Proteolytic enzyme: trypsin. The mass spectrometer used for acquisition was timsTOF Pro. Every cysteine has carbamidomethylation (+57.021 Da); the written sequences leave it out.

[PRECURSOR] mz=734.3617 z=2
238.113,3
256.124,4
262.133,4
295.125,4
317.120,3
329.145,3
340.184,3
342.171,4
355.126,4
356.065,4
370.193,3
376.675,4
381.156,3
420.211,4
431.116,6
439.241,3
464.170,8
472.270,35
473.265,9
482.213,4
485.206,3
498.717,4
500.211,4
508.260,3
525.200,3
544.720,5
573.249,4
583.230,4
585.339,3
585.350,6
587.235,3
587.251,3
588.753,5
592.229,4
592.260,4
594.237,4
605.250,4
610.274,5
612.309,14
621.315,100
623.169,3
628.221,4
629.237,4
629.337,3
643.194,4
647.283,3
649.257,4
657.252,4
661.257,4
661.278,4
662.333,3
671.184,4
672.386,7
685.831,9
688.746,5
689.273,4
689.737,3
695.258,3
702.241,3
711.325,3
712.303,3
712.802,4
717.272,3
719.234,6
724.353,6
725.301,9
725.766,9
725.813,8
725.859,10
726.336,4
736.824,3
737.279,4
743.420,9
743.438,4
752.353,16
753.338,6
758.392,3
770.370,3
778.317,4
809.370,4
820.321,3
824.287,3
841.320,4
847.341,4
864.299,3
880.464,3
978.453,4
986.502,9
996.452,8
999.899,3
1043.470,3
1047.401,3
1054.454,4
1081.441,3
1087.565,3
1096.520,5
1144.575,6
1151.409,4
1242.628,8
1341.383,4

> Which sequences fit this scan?
PEPGTQDASIPVEK (0.99)

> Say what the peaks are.
256.12 -> int(PGT), 472.27 -> y4, 482.21 -> b5, 585.35 -> y5, 592.26 -> b6-H2O, 610.27 -> b6, 612.31 -> y12-H2O^2, 621.32 -> y12^2, 672.39 -> y6, 685.83 -> y13^2, 725.30 -> b7, 725.86 -> p-NH3^2, 743.42 -> y7, 778.32 -> b8-H2O, 978.45 -> b10-H2O, 986.50 -> y9, 996.45 -> b10, 1087.57 -> y10, 1144.58 -> y11

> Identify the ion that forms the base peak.
Ion y12^2 is the peak at m/z 621.315: the last 12 residues (PGTQDASIPVEK), charge 2+.

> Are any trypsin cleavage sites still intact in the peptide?
Zero missed sites.

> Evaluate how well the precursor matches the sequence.
The m/z calculates to 734.3699, so the error is -11.2 ppm.